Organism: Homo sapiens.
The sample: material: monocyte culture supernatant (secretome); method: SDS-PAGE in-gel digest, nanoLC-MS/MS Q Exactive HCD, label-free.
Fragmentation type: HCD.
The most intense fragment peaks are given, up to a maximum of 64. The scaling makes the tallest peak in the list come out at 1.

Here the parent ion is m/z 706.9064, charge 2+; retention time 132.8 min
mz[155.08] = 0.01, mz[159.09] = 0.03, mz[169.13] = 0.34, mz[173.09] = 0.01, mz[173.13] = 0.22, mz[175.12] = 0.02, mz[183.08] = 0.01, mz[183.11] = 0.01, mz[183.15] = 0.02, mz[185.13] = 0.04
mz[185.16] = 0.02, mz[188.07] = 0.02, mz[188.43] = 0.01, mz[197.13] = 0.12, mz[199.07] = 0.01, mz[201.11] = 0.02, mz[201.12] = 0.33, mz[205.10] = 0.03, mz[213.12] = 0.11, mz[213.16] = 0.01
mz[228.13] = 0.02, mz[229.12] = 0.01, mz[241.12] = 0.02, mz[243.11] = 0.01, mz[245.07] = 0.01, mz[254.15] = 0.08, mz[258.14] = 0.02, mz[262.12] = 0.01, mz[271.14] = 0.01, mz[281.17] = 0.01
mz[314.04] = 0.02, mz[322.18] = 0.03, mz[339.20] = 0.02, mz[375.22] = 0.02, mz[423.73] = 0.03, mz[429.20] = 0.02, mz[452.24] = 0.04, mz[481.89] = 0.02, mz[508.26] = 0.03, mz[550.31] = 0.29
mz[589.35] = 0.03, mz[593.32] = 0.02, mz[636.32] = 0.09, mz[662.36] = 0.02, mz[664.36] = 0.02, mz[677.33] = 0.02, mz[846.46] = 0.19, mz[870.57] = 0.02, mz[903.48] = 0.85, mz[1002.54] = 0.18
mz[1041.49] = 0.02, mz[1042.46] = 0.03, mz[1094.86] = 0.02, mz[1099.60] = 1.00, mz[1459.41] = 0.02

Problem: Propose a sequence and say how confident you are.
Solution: SLIPVGPIQWFR
Confidence: 99%

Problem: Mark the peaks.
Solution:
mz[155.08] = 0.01 GP internal, mz[159.09] = 0.03 Imm-W, mz[169.13] = 0.34 PV-CO internal, mz[173.09] = 0.01 ?, mz[173.13] = 0.22 a2, mz[175.12] = 0.02 y1, mz[183.08] = 0.01 ?, mz[183.11] = 0.01 b2-H2O, mz[183.15] = 0.02 ?, mz[185.13] = 0.04 ?
mz[185.16] = 0.02 ?, mz[188.07] = 0.02 ?, mz[188.43] = 0.01 ?, mz[197.13] = 0.12 PV internal, mz[199.07] = 0.01 ?, mz[201.11] = 0.02 ?, mz[201.12] = 0.33 b2, mz[205.10] = 0.03 ?, mz[213.12] = 0.11 ?, mz[213.16] = 0.01 ?
mz[228.13] = 0.02 ?, mz[229.12] = 0.01 ?, mz[241.12] = 0.02 ?, mz[243.11] = 0.01 ?, mz[245.07] = 0.01 ?, mz[254.15] = 0.08 PVG internal, mz[258.14] = 0.02 ?, mz[262.12] = 0.01 ?, mz[271.14] = 0.01 ?, mz[281.17] = 0.01 ?
mz[314.04] = 0.02 ?, mz[322.18] = 0.03 y2, mz[339.20] = 0.02 PIQ internal, mz[375.22] = 0.02 ?, mz[423.73] = 0.03 y6++, mz[429.20] = 0.02 ?, mz[452.24] = 0.04 y7++, mz[481.89] = 0.02 ?, mz[508.26] = 0.03 y3, mz[550.31] = 0.29 y9++
mz[589.35] = 0.03 ?, mz[593.32] = 0.02 ?, mz[636.32] = 0.09 y4, mz[662.36] = 0.02 ?, mz[664.36] = 0.02 ?, mz[677.33] = 0.02 ?, mz[846.46] = 0.19 y6, mz[870.57] = 0.02 ?, mz[903.48] = 0.85 y7, mz[1002.54] = 0.18 y8
mz[1041.49] = 0.02 ?, mz[1042.46] = 0.03 ?, mz[1094.86] = 0.02 ?, mz[1099.60] = 1.00 y9, mz[1459.41] = 0.02 ?

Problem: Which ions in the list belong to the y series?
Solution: y1, y2, y3, y4, y6, y7, y8 and y9.

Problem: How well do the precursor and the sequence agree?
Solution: +0.5 ppm, based on a calculated m/z of 706.9061.

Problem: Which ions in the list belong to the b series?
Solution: b2.